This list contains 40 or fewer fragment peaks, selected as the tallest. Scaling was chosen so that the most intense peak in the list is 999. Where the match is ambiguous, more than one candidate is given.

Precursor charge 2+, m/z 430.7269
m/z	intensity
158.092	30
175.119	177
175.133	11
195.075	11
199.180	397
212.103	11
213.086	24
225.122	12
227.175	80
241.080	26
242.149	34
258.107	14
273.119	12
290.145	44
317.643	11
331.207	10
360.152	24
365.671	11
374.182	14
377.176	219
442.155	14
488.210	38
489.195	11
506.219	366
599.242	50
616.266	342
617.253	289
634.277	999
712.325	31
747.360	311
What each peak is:
- 175.119: y1
- 290.145: y2
- 377.176: y3
- 506.219: y4
- 634.277: y5
- 317.643: y5++
- 747.360: y6
- 374.182: y6++
- 227.175: b2
- 158.092: y1-NH3
- 273.119: y2-NH3
- 360.152: y3-NH3
- 488.210: y4-H2O
- 489.195: y4-NH3
- 616.266: y5-H2O
- 617.253: y5-NH3
- 365.671: y6-NH3++
- 199.180: a2
- 242.149: internal LQ
- 258.107: internal QE
Peptide call: LLQESDR, probability 99%
PTMs: none
Molecular formula: C35H61N11O14
Calculated monoisotopic mass: 859.4399 Da
Bonds covered: 6 of 6
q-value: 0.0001
Source protein: Serine/threonine-protein kinase/endoribonuclease IRE2 (ERN2, Q76MJ5)
Species: Homo sapiens
Measured neutral mass: 859.439 Da
Specificity: one end was not made by the enzyme

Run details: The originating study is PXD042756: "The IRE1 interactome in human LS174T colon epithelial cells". The analysed material came from Homo sapiens. Sample details: strain: LS174T; material: colon epithelial cell line. Digestion enzyme: trypsin. Acquisition was done on Q Exactive. Where isotope peaks gave a fragment's charge, it was converted to its singly charged m/z.